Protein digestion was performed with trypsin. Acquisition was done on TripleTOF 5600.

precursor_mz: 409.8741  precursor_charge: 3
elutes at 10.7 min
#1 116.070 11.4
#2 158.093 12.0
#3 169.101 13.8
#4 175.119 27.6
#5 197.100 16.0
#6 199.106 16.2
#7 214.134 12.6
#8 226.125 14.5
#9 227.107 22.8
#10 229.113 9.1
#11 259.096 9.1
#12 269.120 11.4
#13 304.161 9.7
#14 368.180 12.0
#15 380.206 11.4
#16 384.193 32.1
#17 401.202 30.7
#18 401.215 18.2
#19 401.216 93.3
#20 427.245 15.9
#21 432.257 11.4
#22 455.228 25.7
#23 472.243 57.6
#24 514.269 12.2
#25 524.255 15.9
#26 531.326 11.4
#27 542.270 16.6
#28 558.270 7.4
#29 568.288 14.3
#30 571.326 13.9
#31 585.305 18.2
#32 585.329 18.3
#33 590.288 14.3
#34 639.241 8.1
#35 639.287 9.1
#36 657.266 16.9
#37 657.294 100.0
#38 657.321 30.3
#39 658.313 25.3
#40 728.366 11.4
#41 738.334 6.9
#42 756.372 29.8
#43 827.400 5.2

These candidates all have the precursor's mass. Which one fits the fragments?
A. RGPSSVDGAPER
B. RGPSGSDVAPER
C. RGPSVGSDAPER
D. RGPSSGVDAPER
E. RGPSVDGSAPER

RGPSGSDVAPER, labeled B. Counting the matched b and y ions gives 7 for A, 11 for B, 7 for C, 8 for D and 7 for E.

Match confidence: firm, 99%
Interpreted peaks:
mz,ion
175.119,y1
304.161,y2
401.215,y3
472.243,y4
571.326,y5
214.134,b2
455.228,b5
542.270,b6
657.294,b7
756.372,b8
827.400,b9
158.093,y1-NH3
384.193,y3-NH3
197.100,b2-NH3
380.206,b4-H2O
524.255,b6-H2O
639.287,b7-H2O
738.334,b8-H2O
427.245,a5
514.269,a6
728.366,a8
199.106,int PE-CO
227.107,int PE